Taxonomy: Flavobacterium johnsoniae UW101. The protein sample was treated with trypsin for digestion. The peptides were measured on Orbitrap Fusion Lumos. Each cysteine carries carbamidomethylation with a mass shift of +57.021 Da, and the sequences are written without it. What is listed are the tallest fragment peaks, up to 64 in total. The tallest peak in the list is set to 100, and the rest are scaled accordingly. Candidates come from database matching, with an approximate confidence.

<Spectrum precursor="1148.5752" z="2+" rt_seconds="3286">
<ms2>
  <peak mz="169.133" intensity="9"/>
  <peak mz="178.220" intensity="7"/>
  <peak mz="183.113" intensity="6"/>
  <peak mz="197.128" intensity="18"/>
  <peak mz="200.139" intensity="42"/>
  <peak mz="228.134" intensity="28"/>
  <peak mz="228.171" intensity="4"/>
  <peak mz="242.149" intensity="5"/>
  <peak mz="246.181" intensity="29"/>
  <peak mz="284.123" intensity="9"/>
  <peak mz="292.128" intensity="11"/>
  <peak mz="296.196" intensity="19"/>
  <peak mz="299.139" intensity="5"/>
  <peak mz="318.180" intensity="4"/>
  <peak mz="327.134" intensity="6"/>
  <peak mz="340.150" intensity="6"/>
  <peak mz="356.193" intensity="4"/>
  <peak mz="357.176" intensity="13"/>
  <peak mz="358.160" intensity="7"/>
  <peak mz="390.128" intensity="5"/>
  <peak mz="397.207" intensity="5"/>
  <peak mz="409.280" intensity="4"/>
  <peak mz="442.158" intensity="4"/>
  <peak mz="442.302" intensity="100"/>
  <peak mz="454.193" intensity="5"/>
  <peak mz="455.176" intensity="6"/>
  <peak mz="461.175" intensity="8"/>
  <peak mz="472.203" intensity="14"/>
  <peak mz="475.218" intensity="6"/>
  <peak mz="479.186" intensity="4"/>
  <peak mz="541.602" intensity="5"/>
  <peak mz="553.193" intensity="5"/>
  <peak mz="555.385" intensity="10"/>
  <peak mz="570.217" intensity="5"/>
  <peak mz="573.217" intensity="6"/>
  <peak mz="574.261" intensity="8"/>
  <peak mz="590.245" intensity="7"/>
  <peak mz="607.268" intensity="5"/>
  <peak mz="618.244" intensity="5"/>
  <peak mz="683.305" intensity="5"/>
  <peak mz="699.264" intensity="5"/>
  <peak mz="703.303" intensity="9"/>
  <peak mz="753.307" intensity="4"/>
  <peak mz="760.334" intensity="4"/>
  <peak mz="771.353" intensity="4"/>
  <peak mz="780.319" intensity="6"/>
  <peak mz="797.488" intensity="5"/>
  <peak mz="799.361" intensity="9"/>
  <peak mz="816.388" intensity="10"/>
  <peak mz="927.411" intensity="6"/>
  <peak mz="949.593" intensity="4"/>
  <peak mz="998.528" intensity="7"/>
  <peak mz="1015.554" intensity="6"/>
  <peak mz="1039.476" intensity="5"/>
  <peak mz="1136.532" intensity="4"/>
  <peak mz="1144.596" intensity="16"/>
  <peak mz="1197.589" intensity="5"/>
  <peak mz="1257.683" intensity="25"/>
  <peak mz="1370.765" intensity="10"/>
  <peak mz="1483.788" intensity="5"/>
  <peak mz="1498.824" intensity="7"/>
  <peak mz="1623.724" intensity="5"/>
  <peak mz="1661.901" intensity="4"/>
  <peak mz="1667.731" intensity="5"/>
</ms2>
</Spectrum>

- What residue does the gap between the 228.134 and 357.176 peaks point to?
  Measured gap 129.042 versus residue mass 129.043: a match to glutamate (E).

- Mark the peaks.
  246.18 y2 | 442.30 y4 | 555.39 y5 | 797.49 y7 | 1015.55 y8 | 1144.60 y9 | 1257.68 y10 | 1370.77 y11 | 1498.82 y12 | 228.13 b2 | 357.18 b3 | 472.20 b4 | 1039.48 b8 | 228.17 y2-H2O | 998.53 y8-NH3 | 340.15 b3-NH3 | 454.19 b4-H2O | 455.18 b4-NH3 | 618.24 b5-NH3 | 780.32 b6-H2O | 200.14 a2 | 169.13 internal PV-CO | 197.13 internal PV | 242.15 internal QI | 292.13 internal YQ | 296.20 internal PVV | 299.14 internal YY-CO | 327.13 internal YY | 356.19 internal NQL | 358.16 internal LED | 409.28 internal LPVV | 442.16 internal DYY | 461.18 internal W[Dioxidation]NQ | 570.22 internal DYYQ | 574.26 internal W[Dioxidation]NQL

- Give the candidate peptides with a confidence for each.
  NLEDYYQILEW[Dioxidation]NQLPVVK [90%]